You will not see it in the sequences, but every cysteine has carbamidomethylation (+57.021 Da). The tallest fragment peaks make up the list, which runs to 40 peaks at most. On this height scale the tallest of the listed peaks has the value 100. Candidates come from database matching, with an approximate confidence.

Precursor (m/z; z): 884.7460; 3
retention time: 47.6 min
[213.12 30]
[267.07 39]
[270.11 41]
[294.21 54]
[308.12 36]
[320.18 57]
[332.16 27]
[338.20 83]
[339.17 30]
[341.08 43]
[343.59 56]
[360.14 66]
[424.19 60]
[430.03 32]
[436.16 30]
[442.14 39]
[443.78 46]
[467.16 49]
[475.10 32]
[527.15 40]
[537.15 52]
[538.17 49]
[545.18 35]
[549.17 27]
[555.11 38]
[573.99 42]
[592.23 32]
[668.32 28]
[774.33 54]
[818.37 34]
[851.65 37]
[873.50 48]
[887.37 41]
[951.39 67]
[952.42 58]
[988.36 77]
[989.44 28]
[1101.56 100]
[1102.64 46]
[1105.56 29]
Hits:
1) SLHEAPNHIM[Oxidation]NYYDPFDNALFK (high)
Chemical formula: C121H170N30O36S | Calculated monoisotopic mass: 2651.2115 Da | Intensity explained: 23% | Cleavages seen: 7 of 21 | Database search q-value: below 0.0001 | Protein match: Methionine aminopeptidase 2 (mapB, O34484) | Organism: Bacillus subtilis | Neutral mass: 2651.216 Da
Ion assignments:
[213.12 30] unknown
[267.07 39] unknown
[270.11 41] unknown
[294.21 54] y2
[308.12 36] unknown
[320.18 57] unknown
[332.16 27] unknown
[338.20 83] b3
[339.17 30] unknown
[341.08 43] unknown
[343.59 56] unknown
[360.14 66] unknown
[424.19 60] unknown
[430.03 32] unknown
[436.16 30] unknown
[442.14 39] unknown
[443.78 46] b8^2
[467.16 49] b4
[475.10 32] unknown
[527.15 40] unknown
[537.15 52] unknown
[538.17 49] unknown
[545.18 35] unknown
[549.17 27] unknown
[555.11 38] unknown
[573.99 42] b10^2
[592.23 32] y5
[668.32 28] unknown
[774.33 54] unknown
[818.37 34] unknown
[851.65 37] b14^2
[873.50 48] unknown
[887.37 41] unknown
[951.39 67] y8
[952.42 58] unknown
[988.36 77] unknown
[989.44 28] unknown
[1101.56 100] unknown
[1102.64 46] unknown
[1105.56 29] unknown

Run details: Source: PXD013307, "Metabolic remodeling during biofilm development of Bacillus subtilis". The specimen is from Bacillus subtilis subsp. subtilis NCIB 3610 = ATCC 6051 = DSM 10. Protein cleavage by trypsin. Fragmented using HCD. Low-resolution MS/MS; allow 0.5 m/z on fragment masses.